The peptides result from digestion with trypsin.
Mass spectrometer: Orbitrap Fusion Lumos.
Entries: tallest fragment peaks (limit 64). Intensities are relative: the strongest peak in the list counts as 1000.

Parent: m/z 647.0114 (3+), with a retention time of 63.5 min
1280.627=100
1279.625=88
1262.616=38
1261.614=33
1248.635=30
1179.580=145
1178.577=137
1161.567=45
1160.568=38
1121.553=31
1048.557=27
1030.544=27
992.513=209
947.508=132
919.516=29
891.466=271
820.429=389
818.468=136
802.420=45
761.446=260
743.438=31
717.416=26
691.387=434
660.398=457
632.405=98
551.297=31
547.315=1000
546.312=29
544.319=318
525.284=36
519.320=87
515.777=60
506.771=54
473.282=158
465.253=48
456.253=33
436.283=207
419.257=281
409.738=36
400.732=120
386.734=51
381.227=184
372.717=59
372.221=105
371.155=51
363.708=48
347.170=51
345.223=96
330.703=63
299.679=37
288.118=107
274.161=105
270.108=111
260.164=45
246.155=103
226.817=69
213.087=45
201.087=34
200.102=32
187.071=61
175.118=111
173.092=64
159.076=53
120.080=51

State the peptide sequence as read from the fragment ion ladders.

The precursor, m/z 647.0114 with charge state 3+, has neutral mass 1938.012 Da.

y ladder from the C-terminus, baseline water + proton = 19.018:
y1 175.118: +156.100 = R
y2 246.155: +71.037 = A
y3 345.223: +99.068 = V
y4 473.282: +128.059 = Q
y5 544.319: +71.037 = A
y6 691.387: +147.068 = F
y7 820.429: +129.042 = E
y8 891.466: +71.037 = A
y9 992.513: +101.047 = T
y10 1121.553: +129.040 = E
y11 1178.577: +57.024 = G
y12 1279.625: +101.048 = T
Last y ion to whole peptide (MH+): 659.39 = a stretch of undetermined residues

b ladder, read from the N-terminal end, beginning with a proton (1.007):
b1 419.257: +418.250 = N with the terminal +304.21
b2 547.315: +128.058 = Q
b3 660.398: +113.083 = L/I
b4 761.446: +101.048 = T
b5 818.468: +57.022 = G
b6 947.508: +129.040 = E
b7 1048.557: +101.049 = T
b9 1248.635: +200.078 = possibly A + E, or C + P

[TMTpro]-NQLTGETAEFAQVAR matches; calculated mass 1938.013 Da. The steps do not tell L from I, so the letters chosen there are not shown by the ladders.

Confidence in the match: confident, 99%
Identified fragments: 547.315 b2, 660.398 b3, 691.387 y6, 820.429 y7, 544.319 y5, 419.257 b1, 891.466 y8, 761.446 b4, 992.513 y9, 473.282 y4, 1179.580 y11 isotope, 1178.577 y11, 818.468 b5, 947.508 b6, 175.118 y1, 270.108 internal TGE-18, 288.118 internal TGE, 246.155 y2, 1280.627 y12 isotope, 632.405 a3, 345.223 y3, 1279.625 y12, 519.320 a2, 173.092 internal TA, 187.071 internal GE, 159.076 internal TG, 347.170 internal FAQ, 120.080 F immonium, 802.420 y7-18, 1161.567 y11-18 isotope, 1262.616 y12-18 isotope, 1160.568 y11-18, 201.087 internal AE, 1261.614 y12-18, 456.253 y4-17, 200.102 internal AQ, 743.438 b4-18, 1121.553 y10, 1248.635 b9, 919.516 a6, 1048.557 b7, 1030.544 b7-18